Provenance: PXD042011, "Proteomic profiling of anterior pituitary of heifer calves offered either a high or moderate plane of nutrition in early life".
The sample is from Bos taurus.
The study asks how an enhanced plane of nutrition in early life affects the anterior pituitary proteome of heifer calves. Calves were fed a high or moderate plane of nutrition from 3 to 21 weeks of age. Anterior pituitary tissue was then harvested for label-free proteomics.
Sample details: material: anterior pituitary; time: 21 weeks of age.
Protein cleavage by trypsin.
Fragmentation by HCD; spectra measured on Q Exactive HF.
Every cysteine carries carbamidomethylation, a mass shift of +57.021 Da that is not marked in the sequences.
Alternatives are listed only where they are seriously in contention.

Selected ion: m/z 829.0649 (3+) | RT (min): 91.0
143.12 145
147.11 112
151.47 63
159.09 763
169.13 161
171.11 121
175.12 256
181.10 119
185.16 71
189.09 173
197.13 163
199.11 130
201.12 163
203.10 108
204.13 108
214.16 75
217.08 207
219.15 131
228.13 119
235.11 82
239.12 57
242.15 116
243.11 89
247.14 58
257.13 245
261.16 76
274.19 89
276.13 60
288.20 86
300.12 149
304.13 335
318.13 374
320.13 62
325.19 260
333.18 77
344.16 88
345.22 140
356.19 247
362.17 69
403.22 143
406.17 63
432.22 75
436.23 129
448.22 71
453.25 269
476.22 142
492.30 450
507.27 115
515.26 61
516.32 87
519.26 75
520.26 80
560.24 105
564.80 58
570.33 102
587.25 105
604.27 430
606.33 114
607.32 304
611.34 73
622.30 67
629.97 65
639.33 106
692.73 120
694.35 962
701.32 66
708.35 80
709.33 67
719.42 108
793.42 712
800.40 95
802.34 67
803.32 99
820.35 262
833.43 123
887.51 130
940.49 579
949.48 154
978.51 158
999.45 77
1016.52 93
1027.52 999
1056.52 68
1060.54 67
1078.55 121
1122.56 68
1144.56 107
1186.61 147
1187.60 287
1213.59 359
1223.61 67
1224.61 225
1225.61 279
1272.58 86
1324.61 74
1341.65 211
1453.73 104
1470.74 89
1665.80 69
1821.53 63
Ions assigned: 143.12 -> internal-AV-CO; 159.09 -> imm(W); 169.13 -> internal-PV-CO; 171.11 -> internal-AV; 175.12 -> y1; 181.10 -> internal-PT-H2O; 189.09 -> a2; 197.13 -> internal-PV; 199.11 -> internal-PT; 217.08 -> b2; 219.15 -> internal-FV-CO; 228.13 -> internal-VQ; 235.11 -> internal-SF; 243.11 -> internal-NQ; 247.14 -> internal-FV; 257.13 -> internal-QQ; 274.19 -> y2; 325.19 -> internal-QPV; 344.16 -> internal-PTY-H2O; 345.22 -> y3; 356.19 -> internal-VQQ; 362.17 -> internal-PTY; 406.17 -> internal-YNQ; 453.25 -> internal-QPVQ; 476.22 -> internal-PTYN; 492.30 -> y4; 520.26 -> internal-WSFV; 560.24 -> b5-H2O; 604.27 -> internal-PTYNQ; 607.32 -> y5; 639.33 -> internal-PVQQW; 694.35 -> y6; 701.32 -> internal-PTYNQP; 793.42 -> y7; 802.34 -> b7-H2O; 803.32 -> b7-NH3; 820.35 -> b7; 833.43 -> y14(2+); 940.49 -> y8; 999.45 -> b9-NH3; 1027.52 -> y9; 1213.59 -> y10; 1272.58 -> b11; 1324.61 -> y11-NH3; 1341.65 -> y11
Call: SEPTYNQPVQQWSFVSDFAVR (95%)
Mods: none
Elemental formula: C113H161N29O35
Mass error: +0.8 ppm
Intensity explained: 63%
Backbone bonds with an ion: 13 of 20
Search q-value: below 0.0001
Order taken from the database: S1-E2, P3-Q7, P8-Q10